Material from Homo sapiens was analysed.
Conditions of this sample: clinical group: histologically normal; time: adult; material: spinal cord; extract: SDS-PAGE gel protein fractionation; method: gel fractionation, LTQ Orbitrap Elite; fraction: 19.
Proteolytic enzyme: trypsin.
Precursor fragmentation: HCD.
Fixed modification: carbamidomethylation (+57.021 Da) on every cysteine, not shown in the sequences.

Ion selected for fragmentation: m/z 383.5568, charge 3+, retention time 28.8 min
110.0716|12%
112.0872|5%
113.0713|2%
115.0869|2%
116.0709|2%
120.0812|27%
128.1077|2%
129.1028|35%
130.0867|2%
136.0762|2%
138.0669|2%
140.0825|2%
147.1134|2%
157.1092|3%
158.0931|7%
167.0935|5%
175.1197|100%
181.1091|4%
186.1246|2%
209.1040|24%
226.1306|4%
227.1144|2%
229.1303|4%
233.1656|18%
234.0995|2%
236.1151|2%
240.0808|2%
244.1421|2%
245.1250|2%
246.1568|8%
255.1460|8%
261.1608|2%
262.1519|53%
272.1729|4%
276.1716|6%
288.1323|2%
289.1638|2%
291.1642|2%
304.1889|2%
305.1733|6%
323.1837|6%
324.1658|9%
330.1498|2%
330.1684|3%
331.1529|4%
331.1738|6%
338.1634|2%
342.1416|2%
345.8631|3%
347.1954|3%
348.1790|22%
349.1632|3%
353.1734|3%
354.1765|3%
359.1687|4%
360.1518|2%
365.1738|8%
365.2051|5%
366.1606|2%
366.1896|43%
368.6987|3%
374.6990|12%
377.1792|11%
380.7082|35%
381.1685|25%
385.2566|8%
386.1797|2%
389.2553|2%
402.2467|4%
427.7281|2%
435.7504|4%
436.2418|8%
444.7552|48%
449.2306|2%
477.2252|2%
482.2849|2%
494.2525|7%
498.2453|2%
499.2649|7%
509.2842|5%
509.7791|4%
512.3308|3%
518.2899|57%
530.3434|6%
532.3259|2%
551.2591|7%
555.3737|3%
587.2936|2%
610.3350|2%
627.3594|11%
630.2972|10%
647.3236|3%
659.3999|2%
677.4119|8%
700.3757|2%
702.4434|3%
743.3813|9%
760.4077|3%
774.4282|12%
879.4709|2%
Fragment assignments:
112.0872 imm R-NH3
120.0812 imm F
157.1092 y_1-H2O
158.0931 y_1-NH3
175.1197 y_1
186.1246 b_3-H2O^2+
233.1656 a_2
244.1421 y_2-H2O
245.1250 y_2-NH3
261.1608 b_2
262.1519 y_2
276.1716 internal-FK
324.1658 y_6^2+
345.8631 y_9^3+
359.1687 y_3-H2O
360.1518 y_3-NH3
377.1792 y_3
380.7082 y_7^2+
386.1797 internal-GGRD
389.2553 b_3
435.7504 b_8-NH3^2+
436.2418 y_8-NH3^2+
444.7552 y_8^2+
509.2842 y_9-H2O^2+
509.7791 y_9-NH3^2+
518.2899 y_9^2+
630.2972 y_6-NH3
647.3236 y_6
743.3813 y_7-NH3
760.4077 y_7
Proposed peptide: IFKLGGRDSR
Confidence: 0.99
Chemical formula: C50H85N17O14 | Share of listed intensity explained: 53% | Bonds covered: 7 of 9 | From protein: Myelin basic protein (MBP, P02686) | Taxon: Homo sapiens | Neutral mass: 1147.649 Da | Residues the ladder does not order: G5-R7